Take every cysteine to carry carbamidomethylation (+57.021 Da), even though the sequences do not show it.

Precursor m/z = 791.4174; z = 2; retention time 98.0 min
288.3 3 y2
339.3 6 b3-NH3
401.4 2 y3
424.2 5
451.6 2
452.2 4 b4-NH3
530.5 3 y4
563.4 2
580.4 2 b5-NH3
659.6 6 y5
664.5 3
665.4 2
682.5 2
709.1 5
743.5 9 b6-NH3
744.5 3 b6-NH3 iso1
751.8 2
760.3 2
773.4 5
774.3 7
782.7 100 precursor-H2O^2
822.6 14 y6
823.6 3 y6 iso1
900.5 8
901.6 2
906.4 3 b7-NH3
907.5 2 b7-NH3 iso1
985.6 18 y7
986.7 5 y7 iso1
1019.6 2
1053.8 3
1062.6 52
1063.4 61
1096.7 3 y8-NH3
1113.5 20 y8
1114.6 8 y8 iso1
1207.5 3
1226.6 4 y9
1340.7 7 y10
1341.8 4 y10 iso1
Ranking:
1) QLNIQYYEEILR: confident, 99%
Precursor error: +0.2 ppm | Backbone bonds with an ion: 9 of 11 | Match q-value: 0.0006 | Protein match: COMPASS component SPP1 (SPP1, Q03012) | Species: Saccharomyces cerevisiae

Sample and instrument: Organism: Saccharomyces cerevisiae. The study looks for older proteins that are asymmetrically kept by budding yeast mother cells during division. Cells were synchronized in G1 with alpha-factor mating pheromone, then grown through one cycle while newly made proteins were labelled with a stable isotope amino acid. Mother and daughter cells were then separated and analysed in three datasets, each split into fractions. Sample details: material: mother cells; treatment: alpha-factor synchronization; time: one cell cycle after G1 release; fraction: fraction 5. Peptides were generated by digestion with trypsin. The instrument used was LTQ Orbitrap. MS2 resolution: low (0.5 m/z tolerance).